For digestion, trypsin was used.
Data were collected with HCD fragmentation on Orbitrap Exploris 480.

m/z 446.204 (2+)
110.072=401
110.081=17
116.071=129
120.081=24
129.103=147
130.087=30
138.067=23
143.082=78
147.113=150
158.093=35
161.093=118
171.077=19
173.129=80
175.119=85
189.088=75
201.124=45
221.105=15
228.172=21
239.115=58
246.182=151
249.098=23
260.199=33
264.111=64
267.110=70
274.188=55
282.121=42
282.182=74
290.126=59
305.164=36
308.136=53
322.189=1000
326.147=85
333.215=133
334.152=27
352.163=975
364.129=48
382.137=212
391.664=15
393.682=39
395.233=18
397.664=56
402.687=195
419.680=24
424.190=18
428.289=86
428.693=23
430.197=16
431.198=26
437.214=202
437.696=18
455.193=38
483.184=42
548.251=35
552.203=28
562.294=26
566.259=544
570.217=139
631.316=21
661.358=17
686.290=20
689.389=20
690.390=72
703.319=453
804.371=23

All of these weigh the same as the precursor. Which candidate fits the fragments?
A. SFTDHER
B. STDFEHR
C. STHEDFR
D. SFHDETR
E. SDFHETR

C
The b and y ion matches total 3 for A, 6 for B, 12 for C, 3 for D and 3 for E.

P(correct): 99%
Fragment assignments: 110.072 is immonium H, 120.081 is immonium F, 158.093 is y1-NH3, 161.093 is a2, 171.077 is b2-H2O, 175.119 is y1, 189.088 is b2, 221.105 is int TH-H2O, 239.115 is int TH, 249.098 is int HE-H2O, 267.110 is int HE, 305.164 is y2-NH3, 308.136 is b3-H2O, 322.189 is y2, 326.147 is b3, 352.163 is y5^2+, 364.129 is int HED-H2O, 382.137 is int HED, 393.682 is y6-H2O^2+, 402.687 is y6^2+, 437.214 is y3, 455.193 is b4, 483.184 is int THED, 548.251 is y4-H2O, 552.203 is b5-H2O, 566.259 is y4, 570.217 is b5, 686.290 is y5-NH3, 703.319 is y5, 804.371 is y6